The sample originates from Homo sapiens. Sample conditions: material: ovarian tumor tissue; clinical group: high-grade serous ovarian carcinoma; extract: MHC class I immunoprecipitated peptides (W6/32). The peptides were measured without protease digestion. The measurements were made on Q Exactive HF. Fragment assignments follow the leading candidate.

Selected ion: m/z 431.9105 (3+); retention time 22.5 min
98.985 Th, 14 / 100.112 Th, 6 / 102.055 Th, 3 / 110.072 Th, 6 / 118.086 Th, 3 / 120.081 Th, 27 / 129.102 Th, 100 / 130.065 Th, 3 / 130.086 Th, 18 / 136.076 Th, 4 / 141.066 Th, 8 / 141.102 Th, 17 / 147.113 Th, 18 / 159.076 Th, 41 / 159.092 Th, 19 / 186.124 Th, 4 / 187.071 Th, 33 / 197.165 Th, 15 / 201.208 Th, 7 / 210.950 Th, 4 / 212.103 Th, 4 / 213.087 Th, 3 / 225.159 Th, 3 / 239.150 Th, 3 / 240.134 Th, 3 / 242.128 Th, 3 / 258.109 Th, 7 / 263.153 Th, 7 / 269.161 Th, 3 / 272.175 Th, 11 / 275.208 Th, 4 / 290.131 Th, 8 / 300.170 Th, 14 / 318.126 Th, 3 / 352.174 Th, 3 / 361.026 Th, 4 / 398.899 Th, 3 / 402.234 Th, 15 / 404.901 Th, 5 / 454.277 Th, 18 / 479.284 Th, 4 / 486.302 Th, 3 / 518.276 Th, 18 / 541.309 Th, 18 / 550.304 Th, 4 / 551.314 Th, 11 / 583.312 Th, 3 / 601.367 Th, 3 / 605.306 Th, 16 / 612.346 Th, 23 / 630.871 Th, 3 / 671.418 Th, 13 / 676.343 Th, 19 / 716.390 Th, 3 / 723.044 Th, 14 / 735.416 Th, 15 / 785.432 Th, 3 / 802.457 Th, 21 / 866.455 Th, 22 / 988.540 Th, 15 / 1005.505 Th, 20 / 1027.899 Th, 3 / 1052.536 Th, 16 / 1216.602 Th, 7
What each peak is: 147.113 y1, 275.208 y2, 550.304 y4, 735.416 y6, 866.455 y7, 1052.536 y8, 583.312 y9++, 129.102 y1-H2O, 130.086 y1-NH3, 486.302 y4-CH4SO, 671.418 y6-CH4SO, 802.457 y7-CH4SO, 988.540 y8-CH4SO, 551.314 y9-CH4SO++, 225.159 b2-NH3, 159.092 imm. W
Top hit: KIWMGKM(ox)QKK (99%)
PTMs: oxidation on M7
Formula: C58H100N16O13S2
Monoisotopic mass: 1292.7097 Da
Error: -0.0 ppm
Intensity explained: 38%
Protein: Serpin H1 (SERPINH1, P50454)
Protein positions: 291-300
Neutral mass: 1292.710 Da